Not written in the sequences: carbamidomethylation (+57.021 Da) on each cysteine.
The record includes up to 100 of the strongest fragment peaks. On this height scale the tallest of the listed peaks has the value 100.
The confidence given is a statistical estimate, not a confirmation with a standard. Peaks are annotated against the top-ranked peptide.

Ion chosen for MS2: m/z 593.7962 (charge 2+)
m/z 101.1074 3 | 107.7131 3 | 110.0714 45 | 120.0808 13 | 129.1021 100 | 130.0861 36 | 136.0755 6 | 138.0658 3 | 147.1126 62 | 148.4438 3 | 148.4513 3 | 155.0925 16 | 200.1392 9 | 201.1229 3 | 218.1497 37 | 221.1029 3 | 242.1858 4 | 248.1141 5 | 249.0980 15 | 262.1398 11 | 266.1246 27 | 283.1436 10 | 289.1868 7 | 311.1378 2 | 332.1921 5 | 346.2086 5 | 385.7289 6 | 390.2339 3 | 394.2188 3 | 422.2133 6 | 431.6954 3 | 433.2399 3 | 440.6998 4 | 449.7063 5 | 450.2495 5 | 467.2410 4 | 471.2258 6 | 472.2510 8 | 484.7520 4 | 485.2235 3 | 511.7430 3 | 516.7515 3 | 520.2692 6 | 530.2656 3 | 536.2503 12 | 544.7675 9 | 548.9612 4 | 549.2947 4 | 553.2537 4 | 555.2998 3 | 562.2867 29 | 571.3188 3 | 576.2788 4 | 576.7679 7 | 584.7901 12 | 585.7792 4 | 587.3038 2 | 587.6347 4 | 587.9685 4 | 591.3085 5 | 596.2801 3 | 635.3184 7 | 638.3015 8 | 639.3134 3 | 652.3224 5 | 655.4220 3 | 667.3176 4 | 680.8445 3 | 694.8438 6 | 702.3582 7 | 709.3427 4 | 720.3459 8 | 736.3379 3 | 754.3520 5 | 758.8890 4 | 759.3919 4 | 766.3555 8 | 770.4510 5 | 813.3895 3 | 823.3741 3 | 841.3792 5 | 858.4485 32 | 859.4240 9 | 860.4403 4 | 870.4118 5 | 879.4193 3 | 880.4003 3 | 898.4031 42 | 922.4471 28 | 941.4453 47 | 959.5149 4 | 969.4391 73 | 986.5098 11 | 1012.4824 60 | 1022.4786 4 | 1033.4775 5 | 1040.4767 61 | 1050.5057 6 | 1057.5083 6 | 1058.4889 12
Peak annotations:
129.1021 y1-H2O
969.4391 b9
147.1126 y1
1040.4767 b10
1012.4824 a10
941.4453 a9
898.4031 b8
218.1497 y2
130.0861 y1-NH3
858.4485 y9-H2O
120.0808 F immonium
584.7901 parent-H2O^2
283.1436 a2
859.4240 y9-NH3
200.1392 y2-H2O
720.3459 y8
289.1868 y3
520.2692 y6
136.0755 Y immonium
754.3520 b6
346.2086 y4
841.3792 b7
449.7063 b8^2
870.4118 a8
591.3085 y7
667.3176 b5
440.6998 b8-H2O^2
467.2410 b3
433.2399 y5
201.1229 y2-NH3
511.7430 b10-H2O^2
813.3895 a7
596.2801 b4
101.1074 K immonium
823.3741 b7-H2O
880.4003 b8-H2O
485.2235 b9^2
736.3379 b6-H2O
311.1378 b2
Possible peptides:
  FYREASSGAAK | confident, 99%
Chemical formula: C52H79N15O17
Error: +0.0 ppm
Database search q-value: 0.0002
Species: Homo sapiens
Neutral mass: 1185.578 Da
Order not fixed by the main ion series: F1-Y2

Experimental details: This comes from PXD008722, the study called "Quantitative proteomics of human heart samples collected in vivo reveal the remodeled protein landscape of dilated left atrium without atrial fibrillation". This sample is of Homo sapiens origin. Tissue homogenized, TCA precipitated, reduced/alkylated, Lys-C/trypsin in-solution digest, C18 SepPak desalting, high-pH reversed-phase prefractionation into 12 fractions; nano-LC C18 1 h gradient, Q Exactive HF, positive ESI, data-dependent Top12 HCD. Sample conditions: material: right atrium biopsy; clinical group: mitral valve regurgitation; fraction: 6. Protease: trypsin. The method of fragmentation was HCD.